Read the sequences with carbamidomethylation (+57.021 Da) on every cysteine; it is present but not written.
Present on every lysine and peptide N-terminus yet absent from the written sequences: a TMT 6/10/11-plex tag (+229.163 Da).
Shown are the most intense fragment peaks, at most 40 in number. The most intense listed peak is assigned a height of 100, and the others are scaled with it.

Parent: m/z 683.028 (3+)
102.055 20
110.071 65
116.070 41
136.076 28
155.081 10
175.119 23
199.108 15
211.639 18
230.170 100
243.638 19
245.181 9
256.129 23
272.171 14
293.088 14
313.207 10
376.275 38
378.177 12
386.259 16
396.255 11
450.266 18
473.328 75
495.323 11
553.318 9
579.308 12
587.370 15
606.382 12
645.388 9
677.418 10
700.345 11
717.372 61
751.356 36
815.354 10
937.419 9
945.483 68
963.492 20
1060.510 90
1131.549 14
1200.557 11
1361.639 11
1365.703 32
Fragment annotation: y_1 at 376.28 | y_2 at 473.33 | y_3 at 587.37 | b_4 at 717.37 | b_6 at 945.48 | b_7 at 1060.51 | b_8 at 1131.55 | b_10 at 1361.64 | b_4-NH3 at 700.35 | E immonium at 102.06 | whole tag at 230.17
Putative peptide: RSEDLDN[Deamidated]ATEVNPK
P(correct): 0.99
Mods: deamidation on N7
Elemental formula: C80[13C]8H145N21[15N]2O32
Matched intensity: 49%
Bond coverage: 8 of 13
Source protein: Sciellin (SCEL, O95171)
Species: Homo sapiens
Measured neutral mass: 2046.062 Da
Residues whose order the peaks leave open: R1-D4, L5-D6, T9-E10

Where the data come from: The sample was prepared from Homo sapiens. The sample: material: esophageal biopsy; multiplexed: Barrett's esophagus, paired adjacent normal and non-Barrett's control biopsies. Protease used: trypsin. Acquisition was done on Q Exactive HF-X. The peak lists were processed by MaxQuant, which moves fragments of known charge to their 1+ m/z.